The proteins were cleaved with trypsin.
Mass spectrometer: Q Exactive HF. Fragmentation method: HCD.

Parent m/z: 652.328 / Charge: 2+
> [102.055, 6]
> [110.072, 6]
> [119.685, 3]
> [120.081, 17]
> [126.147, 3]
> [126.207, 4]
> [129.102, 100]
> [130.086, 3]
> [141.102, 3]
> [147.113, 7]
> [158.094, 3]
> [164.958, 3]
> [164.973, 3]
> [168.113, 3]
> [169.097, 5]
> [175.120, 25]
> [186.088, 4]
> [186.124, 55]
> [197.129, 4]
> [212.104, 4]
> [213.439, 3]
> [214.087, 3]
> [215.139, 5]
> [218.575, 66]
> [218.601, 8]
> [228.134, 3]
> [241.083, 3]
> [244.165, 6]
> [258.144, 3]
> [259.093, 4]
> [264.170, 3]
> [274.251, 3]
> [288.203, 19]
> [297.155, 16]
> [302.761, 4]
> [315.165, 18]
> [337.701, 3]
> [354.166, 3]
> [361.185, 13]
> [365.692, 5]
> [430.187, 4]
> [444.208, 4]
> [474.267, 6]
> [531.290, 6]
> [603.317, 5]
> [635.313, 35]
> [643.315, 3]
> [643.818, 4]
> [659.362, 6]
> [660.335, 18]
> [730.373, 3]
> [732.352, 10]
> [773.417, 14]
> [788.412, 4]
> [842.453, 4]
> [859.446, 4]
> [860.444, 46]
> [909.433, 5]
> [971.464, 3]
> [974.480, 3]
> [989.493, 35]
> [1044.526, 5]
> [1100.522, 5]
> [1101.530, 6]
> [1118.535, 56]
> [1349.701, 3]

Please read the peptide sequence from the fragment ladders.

The neutral mass is 1302.641 Da for the 2+ precursor at m/z 652.328.

y series, C-terminal end first, starting from the mass of water plus a proton (19.018):
y1 175.120: +156.102 = R
y2 288.203: +113.083 = L/I
y4 531.290: +243.087 = maybe D + Q, or E + N, or G + W; order not shown
y5 660.335: +129.045 = E
y6 773.417: +113.082 = L/I
y7 860.444: +87.027 = S
y8 989.493: +129.049 = E
y9 1118.535: +129.042 = E
Between the last y ion and the whole peptide (MH+): 185.11 = maybe G + K; order not shown

Reading the b ions from the N-terminus, with a proton (1.007) as the start:
b2 186.124: +185.117 = maybe G + K; order not shown
b3 315.165: +129.041 = E
b4 444.208: +129.043 = E

What the steps support is (185.117 Da)EESLE(243.087 Da)LR; they leave the rest open. L stands for leucine or isoleucine, which have the same mass.

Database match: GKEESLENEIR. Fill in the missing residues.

GK weighs 185.116, for the gap of 185.117.
NE weighs 243.086, for the gap of 243.087.
The peptide's calculated mass is 1302.642 Da.

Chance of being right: 99%
Labelled peaks: {"y(9)": 1118.535, "b(2)": 186.124, "y(7)": 860.444, "y(8)": 989.493, "y(1)": 175.120, "y(2)": 288.203, "b(3)": 315.165, "y(5)": 660.335, "b(3)-H2O": 297.155, "y(6)": 773.417, "y(9)-H2O iso1": 1101.530, "y(4)": 531.290, "imm(E)": 102.055, "b(2)-NH3": 169.097, "y(9)-H2O": 1100.522, "b(4)": 444.208, "EE internal": 259.093, "prec-NH3^2": 643.818, "EE-H2O internal": 241.083, "KE internal": 258.144, "y(1)-NH3": 158.094, "b(2)-H2O": 168.113}